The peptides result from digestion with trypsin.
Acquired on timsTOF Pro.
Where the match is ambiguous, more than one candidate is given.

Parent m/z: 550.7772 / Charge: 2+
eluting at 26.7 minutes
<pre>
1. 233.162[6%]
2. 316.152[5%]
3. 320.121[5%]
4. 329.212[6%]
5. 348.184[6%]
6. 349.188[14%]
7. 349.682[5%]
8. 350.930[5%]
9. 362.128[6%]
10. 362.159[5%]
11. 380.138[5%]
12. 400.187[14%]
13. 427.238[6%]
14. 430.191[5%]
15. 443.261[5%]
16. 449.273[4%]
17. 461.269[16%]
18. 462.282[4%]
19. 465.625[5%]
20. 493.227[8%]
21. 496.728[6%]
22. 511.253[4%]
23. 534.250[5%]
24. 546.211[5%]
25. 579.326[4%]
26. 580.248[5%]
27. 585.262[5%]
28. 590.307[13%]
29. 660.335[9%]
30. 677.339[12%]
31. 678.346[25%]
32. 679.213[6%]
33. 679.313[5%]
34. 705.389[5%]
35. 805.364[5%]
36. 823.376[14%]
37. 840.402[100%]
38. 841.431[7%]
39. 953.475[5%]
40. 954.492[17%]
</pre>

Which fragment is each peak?
ion	m/z
b_7	840.402
y_4	461.269
y_7-NH3	823.376
y_5	590.307
y_6	677.339
int(YSE-H2O)	362.128
y_3	348.184
a_2	233.162
int(YSE)	380.138
y_4-H2O	443.261
y_8	953.475
b_4	511.253

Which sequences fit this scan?
1) FLYSELSNK: 0.99

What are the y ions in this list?
y3, y4, y5, y6 and y8.